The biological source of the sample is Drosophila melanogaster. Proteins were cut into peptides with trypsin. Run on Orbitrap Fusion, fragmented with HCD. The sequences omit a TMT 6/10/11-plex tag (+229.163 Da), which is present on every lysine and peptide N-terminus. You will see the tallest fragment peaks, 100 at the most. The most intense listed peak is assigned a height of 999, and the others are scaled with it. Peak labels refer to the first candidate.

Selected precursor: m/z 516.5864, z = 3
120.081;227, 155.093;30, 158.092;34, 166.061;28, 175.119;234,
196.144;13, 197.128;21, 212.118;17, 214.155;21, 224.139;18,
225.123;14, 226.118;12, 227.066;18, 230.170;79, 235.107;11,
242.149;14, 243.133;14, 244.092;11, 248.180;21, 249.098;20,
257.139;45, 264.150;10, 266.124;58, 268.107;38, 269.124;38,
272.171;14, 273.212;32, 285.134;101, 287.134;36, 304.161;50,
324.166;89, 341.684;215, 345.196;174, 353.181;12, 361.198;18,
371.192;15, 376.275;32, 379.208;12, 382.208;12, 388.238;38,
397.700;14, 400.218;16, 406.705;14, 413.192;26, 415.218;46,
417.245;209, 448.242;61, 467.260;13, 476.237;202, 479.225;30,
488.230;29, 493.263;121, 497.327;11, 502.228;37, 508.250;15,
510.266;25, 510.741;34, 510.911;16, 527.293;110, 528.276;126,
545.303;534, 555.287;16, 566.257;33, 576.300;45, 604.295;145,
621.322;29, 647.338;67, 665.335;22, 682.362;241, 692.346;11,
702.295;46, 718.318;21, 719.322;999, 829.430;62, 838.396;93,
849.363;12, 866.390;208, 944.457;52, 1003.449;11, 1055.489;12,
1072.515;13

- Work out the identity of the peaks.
  - 175.12: y1 +R
- 304.16: y2 +E
- 417.25: y3 +L
- 545.30: y4 +Q
- 682.36: y5 +H
- 341.68: y5^2
- 829.43: y6 +F
- 415.22: y6^2
- 944.46: y7 +D
- 1072.52: y8 +Q
- 345.20: b1 +D
- 476.24: b2 +M
- 604.30: b3 +Q
- 719.32: b4 +D
- 866.39: b5 +F
- 1003.45: b6 +H
- 502.23: b6^2
- 566.26: b7^2 +Q
- 158.09: y1-17
- 287.13: y2-17
- 400.22: y3-17
- 527.29: y4-18
- 528.28: y4-17
- 264.15: y4-18^2
- 665.34: y5-17
- 406.71: y6-17^2
- 1055.49: y8-17
- 702.30: b4-17
- 849.36: b5-17
- 448.24: a2
- 576.30: a3
- 838.40: a5
- 510.91: precursor-17^3
- 214.16: int QL-28
- 225.12: int LE-18
- 242.15: int QL
- 243.13: int LE
- 244.09: int QD
- 257.14: int FH-28
- 266.12: int HQ
- 285.13: int FH
- 353.18: int QLE-18
- 371.19: int QLE
- 379.21: int HQL
- 413.19: int FHQ
- 508.25: int HQLE
- 120.08: immonium F
- 230.17: cleaved tag

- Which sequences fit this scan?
  DMQDFHQLER 99%

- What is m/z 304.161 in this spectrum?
  The ion at m/z 304.161 is y2, corresponding to the last 2 residues (ER), charge 1+.

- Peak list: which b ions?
  b1, b2, b3, b4, b5, b6 and b7.

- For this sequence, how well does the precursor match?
  Theoretical m/z = 516.5873, thus error = -1.8 ppm.